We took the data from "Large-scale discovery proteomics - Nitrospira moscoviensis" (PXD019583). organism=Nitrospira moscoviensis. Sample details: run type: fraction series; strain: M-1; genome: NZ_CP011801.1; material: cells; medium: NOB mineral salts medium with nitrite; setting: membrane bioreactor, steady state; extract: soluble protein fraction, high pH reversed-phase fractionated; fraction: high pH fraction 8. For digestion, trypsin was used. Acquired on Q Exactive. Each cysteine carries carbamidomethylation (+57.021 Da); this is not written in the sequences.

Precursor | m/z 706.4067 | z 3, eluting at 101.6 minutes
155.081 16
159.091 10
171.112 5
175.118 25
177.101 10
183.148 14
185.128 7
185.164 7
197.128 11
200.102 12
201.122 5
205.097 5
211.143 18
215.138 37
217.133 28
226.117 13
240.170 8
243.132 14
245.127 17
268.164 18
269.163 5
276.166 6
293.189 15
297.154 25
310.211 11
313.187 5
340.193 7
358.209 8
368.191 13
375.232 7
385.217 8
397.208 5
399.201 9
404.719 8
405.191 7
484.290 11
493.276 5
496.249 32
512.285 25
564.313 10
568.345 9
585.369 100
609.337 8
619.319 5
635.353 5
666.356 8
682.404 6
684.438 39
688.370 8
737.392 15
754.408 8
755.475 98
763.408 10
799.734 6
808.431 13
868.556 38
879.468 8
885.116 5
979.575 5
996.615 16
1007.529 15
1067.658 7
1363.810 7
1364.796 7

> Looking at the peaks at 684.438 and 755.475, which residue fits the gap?
With a residue mass of 71.037, alanine (A) matches the gap of 71.037.

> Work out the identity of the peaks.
{"y1 +R": 175.118, "y2 +T": 276.166, "y3 +V": 375.232, "y5 +PL": 585.369, "y5 2+": 293.189, "y6 +V": 684.438, "y7 +A": 755.475, "y8 +I": 868.556, "y9 +Q": 996.615, "y10 +A": 1067.658, "y14": 1363.810, "y14 2+": 682.404, "b2 +EI": 243.132, "b7": 754.408, "y3-NH3": 358.209, "y5-NH3": 568.345, "a2": 215.138, "int(PG)": 155.081, "int(GL)": 171.112, "int(IP-CO)": 183.148, "int(IA)": 185.128, "int(VP)": 197.128, "int(AQ)": 200.102, "int(VT)": 201.122, "int(IP)": 211.143, "int(PF-CO)": 217.133, "int(PGA)": 226.117, "int(PF)": 245.127, "int(PGL)": 268.164, "int(PGAA)": 297.154, "int(VPL)": 310.211, "int(AQI)": 313.187, "int(PGAAA)": 368.191, "int(PFPG)": 399.201, "int(PGLPGA)": 493.276, "int(PGAAAQ)": 496.249, "int(PFPGL)": 512.285, "int(PFPGLP)": 609.337}

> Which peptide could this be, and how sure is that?
#1 EIPFPGLPGAAAQIAVPLVTR | 0.99

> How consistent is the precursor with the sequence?
Calculated m/z 706.4088 implies an error of -2.9 ppm.

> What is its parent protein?
Putative phytochrome sensor protein (NITMOv2_0464, A0A0K2G7K2), residues 270 to 290.